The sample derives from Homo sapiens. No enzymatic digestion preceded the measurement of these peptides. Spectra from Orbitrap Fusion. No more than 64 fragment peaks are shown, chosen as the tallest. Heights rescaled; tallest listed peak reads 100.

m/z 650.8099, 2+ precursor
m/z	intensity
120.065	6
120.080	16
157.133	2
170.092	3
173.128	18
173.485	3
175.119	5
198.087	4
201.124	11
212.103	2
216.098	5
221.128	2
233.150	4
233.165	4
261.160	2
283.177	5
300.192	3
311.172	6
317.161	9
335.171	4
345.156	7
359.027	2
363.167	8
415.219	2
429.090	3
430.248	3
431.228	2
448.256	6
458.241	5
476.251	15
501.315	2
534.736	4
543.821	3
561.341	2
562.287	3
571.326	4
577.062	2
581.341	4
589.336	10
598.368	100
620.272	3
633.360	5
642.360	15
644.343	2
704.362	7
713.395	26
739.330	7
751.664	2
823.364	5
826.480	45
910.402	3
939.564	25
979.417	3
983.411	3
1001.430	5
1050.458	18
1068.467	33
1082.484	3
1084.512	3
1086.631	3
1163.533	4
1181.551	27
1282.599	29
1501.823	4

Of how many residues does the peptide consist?
Length: 12 residues.

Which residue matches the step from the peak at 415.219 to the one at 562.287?
The gap is 147.068, which matches phenylalanine (F), residue mass 147.068.

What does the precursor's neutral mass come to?
Evaluating 2 × (m/z − 1.00728) gives 1299.605 Da.

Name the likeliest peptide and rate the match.
SIVDFNM[+15.9949]SSALT
Assignment confidence: 99%

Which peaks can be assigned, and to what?
120.065 is y1 | 233.150 is y2 | 739.330 is y7 | 1001.430 is y9 | 201.124 is b2 | 300.192 is b3 | 415.219 is b4 | 562.287 is b5 | 823.364 is b7 | 910.402 is b8 | 1068.467 is b10 | 1181.551 is b11 | 983.411 is y9-H2O | 1082.484 is y10-H2O | 979.417 is b9-H2O | 1050.458 is b10-H2O | 1163.533 is b11-H2O | 173.128 is a2 | 120.080 is imm F

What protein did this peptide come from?
Zinc finger FYVE domain-containing protein 16 (ZFYVE16, Q7Z3T8), residues 238 to 249.

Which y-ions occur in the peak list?
y1, y2, y7 and y9.

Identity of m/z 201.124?
Ion: b2. m/z: 201.124. Corresponds to the first 2 residues (SI), charge 1+.